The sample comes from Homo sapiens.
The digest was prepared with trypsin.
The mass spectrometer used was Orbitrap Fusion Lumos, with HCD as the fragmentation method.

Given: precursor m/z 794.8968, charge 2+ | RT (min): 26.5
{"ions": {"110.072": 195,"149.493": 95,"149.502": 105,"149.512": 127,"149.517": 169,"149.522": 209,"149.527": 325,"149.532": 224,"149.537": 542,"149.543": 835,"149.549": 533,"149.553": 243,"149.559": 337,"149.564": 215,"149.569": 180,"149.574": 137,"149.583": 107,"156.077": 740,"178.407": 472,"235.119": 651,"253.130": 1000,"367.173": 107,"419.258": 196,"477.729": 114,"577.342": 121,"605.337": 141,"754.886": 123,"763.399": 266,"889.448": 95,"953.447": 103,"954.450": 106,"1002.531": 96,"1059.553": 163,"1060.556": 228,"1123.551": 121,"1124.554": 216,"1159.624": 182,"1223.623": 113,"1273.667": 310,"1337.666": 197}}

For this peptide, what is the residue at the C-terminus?
Histidine, H.

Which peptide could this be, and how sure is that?
[TMTpro]-NWM[Oxidation]NSLGVNPH - near certain

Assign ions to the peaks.
110.072 is imm H, 156.077 is y1, 235.119 is y2-H2O, 253.130 is y2, 367.173 is y3, 419.258 is b1, 577.342 is a2, 605.337 is b2, 889.448 is b5-CH4SO, 953.447 is b5, 954.450 is b5 iso1, 1002.531 is b6-CH4SO, 1059.553 is b7-CH4SO, 1123.551 is b7

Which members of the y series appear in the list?
y1, y2 and y3.

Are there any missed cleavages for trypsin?
No missed cleavages.